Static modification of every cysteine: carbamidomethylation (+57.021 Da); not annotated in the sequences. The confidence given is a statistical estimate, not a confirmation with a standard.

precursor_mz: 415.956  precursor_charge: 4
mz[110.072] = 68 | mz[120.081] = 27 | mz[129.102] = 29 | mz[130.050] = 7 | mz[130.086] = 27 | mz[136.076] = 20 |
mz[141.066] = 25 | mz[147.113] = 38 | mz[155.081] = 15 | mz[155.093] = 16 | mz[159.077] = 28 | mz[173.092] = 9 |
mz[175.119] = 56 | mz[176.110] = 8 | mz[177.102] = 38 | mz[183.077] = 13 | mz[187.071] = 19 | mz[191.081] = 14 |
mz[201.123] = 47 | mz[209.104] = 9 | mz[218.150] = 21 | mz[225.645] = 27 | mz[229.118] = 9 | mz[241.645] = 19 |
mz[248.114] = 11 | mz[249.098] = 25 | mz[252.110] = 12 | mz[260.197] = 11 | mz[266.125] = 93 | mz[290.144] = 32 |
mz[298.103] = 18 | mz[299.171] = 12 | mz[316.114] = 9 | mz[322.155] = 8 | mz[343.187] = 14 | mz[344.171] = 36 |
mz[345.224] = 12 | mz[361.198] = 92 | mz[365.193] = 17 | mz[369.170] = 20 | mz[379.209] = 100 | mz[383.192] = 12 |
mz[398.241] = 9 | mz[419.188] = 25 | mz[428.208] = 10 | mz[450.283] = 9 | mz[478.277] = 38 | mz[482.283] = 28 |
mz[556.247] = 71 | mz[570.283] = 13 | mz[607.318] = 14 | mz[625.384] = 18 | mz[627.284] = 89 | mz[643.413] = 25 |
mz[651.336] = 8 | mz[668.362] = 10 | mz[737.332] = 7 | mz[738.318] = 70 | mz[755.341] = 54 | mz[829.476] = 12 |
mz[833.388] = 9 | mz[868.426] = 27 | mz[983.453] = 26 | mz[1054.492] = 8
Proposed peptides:
#1 HQLVEADIQAHEDR (high)
Modified residues: none
Molecular formula: C69H109N23O25
Share of listed intensity explained: 64%
Order taken from the database: H1-Q2
Explained peaks:
110.072	immonium H
159.077	internal AD-CO
175.119	y1+
187.071	internal AD
201.123	internal VE-CO
209.104	internal AH
229.118	internal VE
248.114	b2-H2O+
249.098	b2-NH3+
266.125	b2+
290.144	y2+
298.103	internal EAD-H2O
316.114	internal EAD
361.198	b3-H2O+
369.170	y6-H2O++
379.209	b3+
419.188	y3+
428.208	y11+++
450.283	a4+
478.277	b4+
556.247	y4+
607.318	b5+
627.284	y5+
737.332	y6-H2O+
738.318	y6-NH3+
755.341	y6+
868.426	y7+
983.453	y8+
1054.492	y9+

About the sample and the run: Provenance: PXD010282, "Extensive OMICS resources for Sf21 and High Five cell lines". Species in the dataset: Spodoptera frugiperda and Trichoplusia ni. Sample conditions: strain: Sf21; material: cells; extract: tryptic peptides, high pH reversed-phase prefractionated; method: MaxQuant Andromeda peak list, HCD FTMS. enzyme=trypsin. Fragment peaks have been charge-reduced to 1+ wherever their charge could be determined.